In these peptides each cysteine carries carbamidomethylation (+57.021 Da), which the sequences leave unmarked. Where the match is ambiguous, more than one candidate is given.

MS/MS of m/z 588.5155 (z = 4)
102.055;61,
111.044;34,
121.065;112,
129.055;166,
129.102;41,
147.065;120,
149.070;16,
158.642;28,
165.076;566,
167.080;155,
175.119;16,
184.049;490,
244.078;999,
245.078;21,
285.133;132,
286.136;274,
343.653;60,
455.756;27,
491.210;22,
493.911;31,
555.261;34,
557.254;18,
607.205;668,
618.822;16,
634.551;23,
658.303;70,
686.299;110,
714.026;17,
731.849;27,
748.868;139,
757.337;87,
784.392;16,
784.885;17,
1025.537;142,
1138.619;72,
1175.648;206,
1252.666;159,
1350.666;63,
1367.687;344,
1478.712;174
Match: KETES[Phospho]EAEDNLDDLEKHLR (prob. 0.60) / KET[Phospho]ESEAEDNLDDLEKHLR (prob. 0.35)
Same sequence; the site is what is uncertain.
Organism: Homo sapiens
Annotation, taking the likeliest candidate:
102.055	imm E
121.065	b2-NH3^2
175.119	y1
343.653	b6-H3PO4^2
455.756	y7^2
557.254	b5-H3PO4
607.205	b10^2
686.299	b6-H3PO4
748.868	y12^2
757.337	b7-H3PO4
784.392	y13^2
1025.537	y8
1138.619	y9
1252.666	y10
1350.666	y11-NH3
1367.687	y11
1478.712	y12-H2O

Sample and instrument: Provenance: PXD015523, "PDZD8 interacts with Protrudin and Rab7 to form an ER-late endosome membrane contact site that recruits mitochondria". Organism of origin: Homo sapiens. Sample details: strain: HCT116; material: cells; treatment: DSP crosslinking; extract: immunoprecipitation, on-bead tryptic digest. The peptides result from digestion with trypsin. MS used: Q Exactive Plus. Fragment peaks have been charge-reduced to 1+ wherever their charge could be determined.